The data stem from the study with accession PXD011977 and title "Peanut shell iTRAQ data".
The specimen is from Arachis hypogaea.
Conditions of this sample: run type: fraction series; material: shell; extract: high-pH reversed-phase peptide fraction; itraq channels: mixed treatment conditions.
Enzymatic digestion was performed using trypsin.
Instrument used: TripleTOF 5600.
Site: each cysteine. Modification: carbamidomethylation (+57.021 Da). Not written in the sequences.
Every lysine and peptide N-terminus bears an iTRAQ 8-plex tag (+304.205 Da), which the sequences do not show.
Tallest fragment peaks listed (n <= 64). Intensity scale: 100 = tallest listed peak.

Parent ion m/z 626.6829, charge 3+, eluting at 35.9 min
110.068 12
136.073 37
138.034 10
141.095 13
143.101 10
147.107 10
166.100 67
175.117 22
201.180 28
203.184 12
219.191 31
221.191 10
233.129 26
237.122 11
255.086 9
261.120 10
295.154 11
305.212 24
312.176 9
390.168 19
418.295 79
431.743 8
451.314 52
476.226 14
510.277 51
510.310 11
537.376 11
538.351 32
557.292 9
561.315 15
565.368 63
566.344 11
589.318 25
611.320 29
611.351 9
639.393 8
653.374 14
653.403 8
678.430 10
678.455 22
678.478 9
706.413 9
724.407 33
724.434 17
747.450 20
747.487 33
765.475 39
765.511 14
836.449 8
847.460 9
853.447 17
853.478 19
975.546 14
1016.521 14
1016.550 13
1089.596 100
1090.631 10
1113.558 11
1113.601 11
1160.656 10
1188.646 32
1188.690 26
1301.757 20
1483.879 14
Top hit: LFLSPYELTPTHR
Match confidence: 0.99
Chemical formula: C81[13C]7H136N21[15N]O23; Intensity explained: 36%; Backbone bonds with an ion: 11 of 12; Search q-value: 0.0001; Order not shown by the fragments: P10-T11
Peak identities:
110.068 12 unknown
136.073 37 immonium Y
138.034 10 unknown
141.095 13 unknown
143.101 10 unknown
147.107 10 unknown
166.100 67 unknown
175.117 22 y1
201.180 28 unknown
203.184 12 unknown
219.191 31 unknown
221.191 10 unknown
233.129 26 unknown
237.122 11 unknown
255.086 9 unknown
261.120 10 unknown
295.154 11 y2-NH3
305.212 24 intact tag
312.176 9 y2
390.168 19 unknown
418.295 79 b1
431.743 8 unknown
451.314 52 unknown
476.226 14 unknown
510.277 51 y4
510.310 11 unknown
537.376 11 a2
538.351 32 unknown
557.292 9 y9++
561.315 15 unknown
565.368 63 b2
566.344 11 unknown
589.318 25 unknown
611.320 29 y5
611.351 9 unknown
639.393 8 unknown
653.374 14 unknown
653.403 8 unknown
678.430 10 unknown
678.455 22 b3
678.478 9 unknown
706.413 9 y6-H2O
724.407 33 y6
724.434 17 unknown
747.450 20 unknown
747.487 33 unknown
765.475 39 b4
765.511 14 unknown
836.449 8 unknown
847.460 9 unknown
853.447 17 y7
853.478 19 unknown
975.546 14 unknown
1016.521 14 y8
1016.550 13 unknown
1089.596 100 unknown
1090.631 10 unknown
1113.558 11 y9
1113.601 11 unknown
1160.656 10 unknown
1188.646 32 unknown
1188.690 26 unknown
1301.757 20 unknown
1483.879 14 unknown